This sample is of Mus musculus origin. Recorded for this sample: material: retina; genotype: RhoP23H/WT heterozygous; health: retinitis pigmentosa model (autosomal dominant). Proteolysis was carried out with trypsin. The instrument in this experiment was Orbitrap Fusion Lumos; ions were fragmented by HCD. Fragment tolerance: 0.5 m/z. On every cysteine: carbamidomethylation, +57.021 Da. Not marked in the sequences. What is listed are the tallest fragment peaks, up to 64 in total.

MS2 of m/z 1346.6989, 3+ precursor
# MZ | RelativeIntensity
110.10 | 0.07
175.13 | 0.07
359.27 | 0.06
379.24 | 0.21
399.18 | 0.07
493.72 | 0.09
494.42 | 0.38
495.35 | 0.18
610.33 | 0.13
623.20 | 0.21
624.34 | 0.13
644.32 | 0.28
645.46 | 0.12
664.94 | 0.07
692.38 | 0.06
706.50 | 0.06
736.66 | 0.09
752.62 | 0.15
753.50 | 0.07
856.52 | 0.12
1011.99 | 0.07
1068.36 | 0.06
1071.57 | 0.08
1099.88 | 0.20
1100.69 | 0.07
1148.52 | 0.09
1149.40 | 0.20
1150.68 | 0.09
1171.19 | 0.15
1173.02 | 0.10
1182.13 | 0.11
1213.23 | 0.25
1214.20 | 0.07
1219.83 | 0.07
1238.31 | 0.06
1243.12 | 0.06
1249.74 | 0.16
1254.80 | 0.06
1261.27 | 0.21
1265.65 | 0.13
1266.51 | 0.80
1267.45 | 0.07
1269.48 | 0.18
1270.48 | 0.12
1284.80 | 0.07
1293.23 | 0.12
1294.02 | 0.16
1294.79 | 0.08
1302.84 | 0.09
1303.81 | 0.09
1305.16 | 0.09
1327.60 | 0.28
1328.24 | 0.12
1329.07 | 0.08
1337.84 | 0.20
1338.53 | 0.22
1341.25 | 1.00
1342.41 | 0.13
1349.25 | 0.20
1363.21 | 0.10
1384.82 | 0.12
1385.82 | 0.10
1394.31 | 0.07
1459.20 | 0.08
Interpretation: KLHDEEIQELQAQIQEQ(+0.98)HVQIDVDVSKPDLTAALR
Conf.: speculative, 25%
Close rivals: KLHDEEIQELQAQIQ(+0.98)EQHVQIDVDVSKPDLTAALR (speculative, 25%); KLHDEEIQELQAQ(+0.98)IQEQHVQIDVDVSKPDLTAALR (speculative, 10%); KLHDEEIQELQAQIQEQHVQ(+0.98)IDVDVSKPDLTAALR (speculative, 10%)
Precursor neutral mass: 4037.075 Da
Fragment matches, assuming the first:
y1 175.13
y3 359.27
y6 644.32
y8 856.52
y10 1071.57
y13 1384.82
y21 2+ 1182.13
y23 2+ 1302.84
y24 2+ 1338.53
y26 2+ 1459.20
y33 3+ 1266.51
b3 379.24
b4 494.42
b5 623.20
b6 752.62
b18 2+ 1099.88
b19 2+ 1149.40
b22 2+ 1327.60
b21-H2O 2+ 1261.27
imm. H 110.10
y6 isotope 645.46
b6 isotope 753.50
y13 isotope 1385.82